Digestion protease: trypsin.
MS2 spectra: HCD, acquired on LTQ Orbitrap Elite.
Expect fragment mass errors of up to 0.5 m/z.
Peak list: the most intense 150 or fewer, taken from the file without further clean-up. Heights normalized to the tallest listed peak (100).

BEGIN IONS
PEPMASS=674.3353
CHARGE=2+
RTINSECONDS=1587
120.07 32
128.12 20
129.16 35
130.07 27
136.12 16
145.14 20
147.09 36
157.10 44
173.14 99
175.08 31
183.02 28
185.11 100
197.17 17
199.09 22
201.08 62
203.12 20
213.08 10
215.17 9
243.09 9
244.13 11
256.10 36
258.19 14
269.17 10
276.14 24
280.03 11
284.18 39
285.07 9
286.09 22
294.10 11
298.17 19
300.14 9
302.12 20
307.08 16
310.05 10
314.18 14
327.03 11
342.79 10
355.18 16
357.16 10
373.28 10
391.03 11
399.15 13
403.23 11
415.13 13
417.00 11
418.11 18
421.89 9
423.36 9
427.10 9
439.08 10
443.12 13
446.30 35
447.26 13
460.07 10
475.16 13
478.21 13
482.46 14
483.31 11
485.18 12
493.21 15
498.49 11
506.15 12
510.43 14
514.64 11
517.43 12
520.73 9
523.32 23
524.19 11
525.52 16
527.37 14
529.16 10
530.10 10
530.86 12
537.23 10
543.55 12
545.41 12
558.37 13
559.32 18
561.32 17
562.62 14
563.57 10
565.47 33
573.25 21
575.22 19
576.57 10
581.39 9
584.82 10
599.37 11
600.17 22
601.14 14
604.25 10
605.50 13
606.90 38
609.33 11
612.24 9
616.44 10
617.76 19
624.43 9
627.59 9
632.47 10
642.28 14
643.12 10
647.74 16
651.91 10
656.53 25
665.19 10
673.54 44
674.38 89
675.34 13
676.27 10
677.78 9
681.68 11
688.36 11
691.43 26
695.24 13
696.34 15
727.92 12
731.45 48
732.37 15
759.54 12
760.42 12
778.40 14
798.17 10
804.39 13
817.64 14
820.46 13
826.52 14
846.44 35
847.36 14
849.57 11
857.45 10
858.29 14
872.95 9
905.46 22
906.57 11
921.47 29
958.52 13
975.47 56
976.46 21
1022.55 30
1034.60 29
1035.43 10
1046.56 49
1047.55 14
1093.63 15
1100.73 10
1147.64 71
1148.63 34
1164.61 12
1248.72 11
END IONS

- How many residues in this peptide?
  13 residues in total.

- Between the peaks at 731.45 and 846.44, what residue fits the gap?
  Gap 114.99: aspartate (D), residue mass 115.03.

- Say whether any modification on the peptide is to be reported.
  No, none.

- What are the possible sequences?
  * VTTAEDGLDGLEK (prob. 99%)

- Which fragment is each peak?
  173.14,a2
1147.64,y11
201.08,b2
975.47,y9
1046.56,y10
731.45,y7
284.18,b3-H2O
147.09,y1
846.44,y8
446.30,y4
129.16,y1-H2O
1148.63,y11+i
276.14,y2
976.46,y9+i
302.12,b3
561.32,y5
355.18,b4-H2O
732.37,y7+i
258.19,y2-H2O
847.36,y8+i
1047.55,y10+i
447.26,y4+i
1248.72,y12
373.28,b4

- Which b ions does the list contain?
  b2, b3 and b4.

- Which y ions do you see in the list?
  y1, y2, y4, y5, y7, y8, y9, y10, y11 and y12.

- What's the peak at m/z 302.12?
  That peak, m/z 302.12, is b3: the first 3 residues (VTT), charge 1+.

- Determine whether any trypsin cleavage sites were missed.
  None.